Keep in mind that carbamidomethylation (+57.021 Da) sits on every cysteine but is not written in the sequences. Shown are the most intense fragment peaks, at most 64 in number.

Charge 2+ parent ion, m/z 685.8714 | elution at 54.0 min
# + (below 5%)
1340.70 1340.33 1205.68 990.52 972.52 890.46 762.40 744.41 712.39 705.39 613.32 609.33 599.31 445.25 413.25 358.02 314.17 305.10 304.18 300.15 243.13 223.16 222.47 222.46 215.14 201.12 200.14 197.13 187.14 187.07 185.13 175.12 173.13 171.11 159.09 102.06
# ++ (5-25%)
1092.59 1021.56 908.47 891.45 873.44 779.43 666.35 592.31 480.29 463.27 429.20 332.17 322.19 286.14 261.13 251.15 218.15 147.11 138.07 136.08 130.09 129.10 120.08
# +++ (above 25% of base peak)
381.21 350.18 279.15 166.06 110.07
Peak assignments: 166.06 -> b1+, 279.15 -> b2+, 350.18 -> b3+, 110.07 -> imm(H), 381.21 -> y3+, 251.15 -> a2+, 136.08 -> imm(Y), 218.15 -> y2+, 1092.59 -> y10+, 147.11 -> y1+, 592.31 -> b5+, 666.35 -> y6+, 779.43 -> y7+, 1021.56 -> y9+, 908.47 -> y8+, 463.27 -> b4+, 129.10 -> y1-H2O+, 480.29 -> y4+, 332.17 -> b3-H2O+, 130.09 -> y1-NH3+, 138.07 -> a1+, 261.13 -> b2-H2O+, 286.14 -> int GEV, 891.45 -> b8+, 873.44 -> b8-H2O+, 322.19 -> a3+, 429.20 -> int EIGE, 300.15 -> int EIG, 187.07 -> int GE, 972.52 -> b9-H2O+, 1205.68 -> y11+, 243.13 -> int LE, 201.12 -> y2-NH3+, 890.46 -> y8-H2O+, 185.13 -> int LA, 200.14 -> y2-H2O+, 705.39 -> b6+, 990.52 -> b9+, 171.11 -> int IG, 744.41 -> b7-H2O+, 314.17 -> int ALE, 102.06 -> imm(E), 609.33 -> y5+, 445.25 -> b4-H2O+
Call: (+27.99)-HLALEIGEVYAK
Confidence: fairly high, 90%
Formula: C63H99N15O19
Theoretical neutral mass: 1369.7242 Da
Mass error: +3.0 ppm
Share of listed intensity explained: 92%
Bonds covered: 11 of 11
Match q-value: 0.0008
Taxon: Sordaria macrospora
Neutral mass: 1369.728 Da
Residues the ladder does not order: none

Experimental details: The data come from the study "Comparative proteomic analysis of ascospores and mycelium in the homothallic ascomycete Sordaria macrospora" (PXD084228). Material from Sordaria macrospora was analysed. Recorded for this sample: genotype: wild type; medium: SWG medium. Protease: trypsin. The measurements used Q Exactive HF as the mass spectrometer and HCD for fragmentation.